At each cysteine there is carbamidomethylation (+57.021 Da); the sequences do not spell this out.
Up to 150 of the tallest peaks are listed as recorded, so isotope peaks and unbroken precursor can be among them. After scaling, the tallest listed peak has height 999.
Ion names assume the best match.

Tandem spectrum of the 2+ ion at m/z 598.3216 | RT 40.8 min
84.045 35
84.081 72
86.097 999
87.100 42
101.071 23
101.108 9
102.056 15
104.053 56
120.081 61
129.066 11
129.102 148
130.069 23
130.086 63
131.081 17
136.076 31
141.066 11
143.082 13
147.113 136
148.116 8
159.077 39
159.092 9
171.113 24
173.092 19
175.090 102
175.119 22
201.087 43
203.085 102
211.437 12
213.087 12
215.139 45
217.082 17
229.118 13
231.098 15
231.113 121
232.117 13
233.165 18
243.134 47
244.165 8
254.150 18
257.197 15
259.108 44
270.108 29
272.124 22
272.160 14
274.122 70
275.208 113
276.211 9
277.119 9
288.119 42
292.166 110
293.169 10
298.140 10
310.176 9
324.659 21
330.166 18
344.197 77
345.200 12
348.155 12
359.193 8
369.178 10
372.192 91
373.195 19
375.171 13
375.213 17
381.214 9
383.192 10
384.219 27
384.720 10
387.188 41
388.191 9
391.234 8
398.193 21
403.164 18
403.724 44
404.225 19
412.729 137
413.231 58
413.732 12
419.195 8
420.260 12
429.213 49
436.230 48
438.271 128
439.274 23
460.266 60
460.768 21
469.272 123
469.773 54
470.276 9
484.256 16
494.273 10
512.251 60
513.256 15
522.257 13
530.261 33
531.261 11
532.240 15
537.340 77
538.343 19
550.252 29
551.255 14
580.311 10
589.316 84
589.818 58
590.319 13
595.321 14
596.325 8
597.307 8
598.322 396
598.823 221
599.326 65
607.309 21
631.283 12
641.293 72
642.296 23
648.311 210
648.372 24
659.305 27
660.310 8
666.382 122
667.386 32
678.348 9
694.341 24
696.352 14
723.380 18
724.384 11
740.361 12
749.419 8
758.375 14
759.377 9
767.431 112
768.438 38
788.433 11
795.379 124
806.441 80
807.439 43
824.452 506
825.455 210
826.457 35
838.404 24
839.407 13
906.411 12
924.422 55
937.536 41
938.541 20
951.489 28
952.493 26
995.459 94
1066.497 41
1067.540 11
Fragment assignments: 84.045 a1, 84.081 imm. K-NH3, 86.097 imm. L/I, 87.100 imm. L/I M+1, 101.071 imm. Q, 101.108 imm. K, 102.056 imm. E, 120.081 imm. F, 129.102 y1-H2O, 130.086 y1-NH3, 131.081 GT-CO internal, 136.076 imm. Y, 141.066 GT-H2O internal, 147.113 y1, 148.116 y1 M+1, 159.077 GT internal, 171.113 IG internal, 213.087 TE-H2O internal, 229.118 EV internal, 231.098 TE internal, 231.113 a2, 232.117 a2 M+1, 254.150 IGT-H2O internal, 257.197 y2-H2O, 259.108 b2, 270.108 GTE-H2O internal, 272.160 IGT internal, 275.208 y2, 276.211 y2 M+1, 288.119 GTE internal, 292.166 YK internal, 293.169 YK internal M+1, 330.166 TEV internal, 344.197 a3, 345.200 a3 M+1, 372.192 b3, 373.195 b3 M+1, 375.213 y6-H2O^2+, 384.219 y6^2+, 384.720 y6^2+ M+1, 387.188 GTEV internal, 388.191 GTEV internal M+1, 391.234 VYK internal, 403.724 y7-H2O^2+, 404.225 y7-H2O^2+ M+1, 412.729 y7^2+, 413.231 y7^2+ M+1, 413.732 y7^2+ M+2, 420.260 y3-H2O, 429.213 b4, 438.271 y3, 439.274 y3 M+1, 460.266 y8-H2O^2+, 460.768 y8-H2O^2+ M+1, 469.272 y8^2+, 469.773 y8^2+ M+1, 470.276 y8^2+ M+2, 512.251 b5-H2O, 513.256 b5-H2O M+1, 530.261 b5, 531.261 b5 M+1, 537.340 y4, 538.343 y4 M+1, 589.316 parent-H2O^2+, 589.818 parent-H2O^2+ M+1, 590.319 parent-H2O^2+ M+2, 598.322 parent^2+, 598.823 parent^2+ M+1, 599.326 parent^2+ M+2, 641.293 b6-H2O, 642.296 b6-H2O M+1, 648.372 y5-H2O, 659.305 b6, 660.310 b6 M+1, 666.382 y5, 667.386 y5 M+1, 740.361 b7-H2O, 749.419 y6-H2O, 758.375 b7, 759.377 b7 M+1, 767.431 y6, 768.438 y6 M+1, 806.441 y7-H2O, 807.439 y7-H2O M+1, 824.452 y7, 825.455 y7 M+1, 826.457 y7 M+2, 937.536 y8, 938.541 y8 M+1
Call: [-17.0265]-QFIGTEVYKK, probability 99%
Mods: cyclisation to pyroglutamate on the N-terminus
Chemical formula: C57H86N12O16
Monoisotopic mass: 1194.6285 Da
Precursor mass error: +0.1 ppm
Bonds covered: 8 of 9
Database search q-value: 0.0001
Residues whose order the peaks leave open: Q1-F2
Likely also present: MAAEFPDNFR, charge 2, m/z 599.27; its peaks: 175.119 y1, 203.085 b2, 274.122 b3, 403.164 b4, 436.230 y3, 551.255 y4, 648.311 y5, 795.379 y6, 924.422 y7, 995.459 y8, 1066.497 y9

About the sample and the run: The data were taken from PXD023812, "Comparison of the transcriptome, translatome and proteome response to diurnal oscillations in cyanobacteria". Sampled organism(s): Synechocystis sp. PCC 6803 substr. GT-I. Digestion of the proteins employed trypsin. Setup: Q Exactive HF, HCD.